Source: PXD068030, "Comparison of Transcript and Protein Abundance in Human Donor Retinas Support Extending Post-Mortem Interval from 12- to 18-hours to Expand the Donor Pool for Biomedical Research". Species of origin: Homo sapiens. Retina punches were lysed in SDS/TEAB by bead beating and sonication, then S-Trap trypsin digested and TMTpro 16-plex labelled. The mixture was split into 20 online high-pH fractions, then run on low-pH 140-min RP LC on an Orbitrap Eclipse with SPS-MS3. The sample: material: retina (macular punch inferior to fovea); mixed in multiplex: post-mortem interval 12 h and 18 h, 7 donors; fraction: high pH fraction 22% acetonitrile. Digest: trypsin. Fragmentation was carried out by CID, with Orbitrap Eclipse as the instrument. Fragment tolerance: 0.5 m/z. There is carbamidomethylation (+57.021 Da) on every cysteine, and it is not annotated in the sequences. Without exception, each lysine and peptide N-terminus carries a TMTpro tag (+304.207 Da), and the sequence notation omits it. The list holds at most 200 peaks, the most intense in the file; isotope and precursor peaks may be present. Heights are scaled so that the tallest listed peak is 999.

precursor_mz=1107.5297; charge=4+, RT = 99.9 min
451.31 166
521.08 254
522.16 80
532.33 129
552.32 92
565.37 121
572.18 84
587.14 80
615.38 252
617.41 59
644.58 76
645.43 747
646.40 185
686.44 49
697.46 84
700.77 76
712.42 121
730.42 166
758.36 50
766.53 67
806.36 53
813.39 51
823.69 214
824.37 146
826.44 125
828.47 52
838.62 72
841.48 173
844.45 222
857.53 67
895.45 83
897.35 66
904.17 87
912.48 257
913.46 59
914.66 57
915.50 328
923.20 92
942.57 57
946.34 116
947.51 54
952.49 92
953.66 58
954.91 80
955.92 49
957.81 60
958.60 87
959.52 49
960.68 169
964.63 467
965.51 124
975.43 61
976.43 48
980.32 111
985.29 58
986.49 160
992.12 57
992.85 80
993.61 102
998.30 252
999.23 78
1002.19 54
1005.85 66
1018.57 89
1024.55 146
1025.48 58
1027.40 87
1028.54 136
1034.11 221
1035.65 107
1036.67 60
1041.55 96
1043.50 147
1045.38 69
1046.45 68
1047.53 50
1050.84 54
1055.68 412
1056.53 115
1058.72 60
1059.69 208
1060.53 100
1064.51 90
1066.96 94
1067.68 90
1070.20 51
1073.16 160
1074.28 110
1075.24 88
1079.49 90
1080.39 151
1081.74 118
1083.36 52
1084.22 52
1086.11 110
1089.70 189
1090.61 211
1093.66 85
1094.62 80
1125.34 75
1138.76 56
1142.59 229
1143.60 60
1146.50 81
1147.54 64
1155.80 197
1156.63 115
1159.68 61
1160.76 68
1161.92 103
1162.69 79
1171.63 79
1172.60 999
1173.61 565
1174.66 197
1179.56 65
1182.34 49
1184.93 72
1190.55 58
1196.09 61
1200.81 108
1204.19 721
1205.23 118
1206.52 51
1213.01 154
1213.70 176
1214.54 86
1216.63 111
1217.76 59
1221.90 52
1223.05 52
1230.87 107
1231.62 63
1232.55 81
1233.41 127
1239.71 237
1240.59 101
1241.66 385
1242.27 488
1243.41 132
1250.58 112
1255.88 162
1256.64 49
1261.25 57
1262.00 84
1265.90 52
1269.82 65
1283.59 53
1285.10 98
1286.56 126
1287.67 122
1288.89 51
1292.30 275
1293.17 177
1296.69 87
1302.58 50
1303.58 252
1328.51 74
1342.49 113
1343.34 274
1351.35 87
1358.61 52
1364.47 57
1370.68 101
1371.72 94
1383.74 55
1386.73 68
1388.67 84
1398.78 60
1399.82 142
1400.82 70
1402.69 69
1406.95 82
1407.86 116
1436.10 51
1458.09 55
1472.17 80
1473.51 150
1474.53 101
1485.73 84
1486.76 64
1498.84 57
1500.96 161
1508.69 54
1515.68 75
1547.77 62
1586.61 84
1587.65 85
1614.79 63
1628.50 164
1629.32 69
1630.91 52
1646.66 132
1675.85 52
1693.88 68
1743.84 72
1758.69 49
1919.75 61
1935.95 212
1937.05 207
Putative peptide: NILPDEGEPTDEETTGDISDSM[+15.9949]DFVLLNFAEM[+15.9949]NK - 99%
Theoretical neutral mass: 4426.0853 Da
Precursor mass error: +1.0 ppm
Cleavages seen: 24 of 33
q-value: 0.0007
Source protein: Vacuolar protein sorting-associated protein 35 (VPS35, Q96QK1)
Protein positions: 159-192
Neutral mass: 4426.090 Da
Order not fixed by the main ion series: N1-I2, P4-D5, P9-T10, I18-S19, D20-F24, N28-F29
Fragment ions: y1 451.31, y2 565.37, y3 712.42, y4 841.48, y5 912.48, y7 1173.61, y8 1286.56, y9 1399.82, y10 1498.84, y15^2+ 1055.68, y17^2+ 1155.80, y18^2+ 1213.01, y19^2+ 1241.66, y20^2+ 1292.30, y23^2+ 1472.17, y26^2+ 1628.50, b2 532.33, b3 645.43, b5 857.53, b6 986.49, b7 1043.50, b8 1172.60, b10 1370.68, b11 1485.73, b12 1614.79, b13 1743.84, y4-NH3 824.37, y5-NH3 895.45, y6-H2O 1041.55, y18-H2O^2+ 1204.19, a3 617.41, a6 958.60, b17^2+ or y6 1059.69, b3 M+1 646.40, y5 M+1 913.46, y7 M+1 1174.66, y8 M+1 1287.67, b10 M+1 1371.72, y9 M+1 1400.82, b11 M+1 1486.76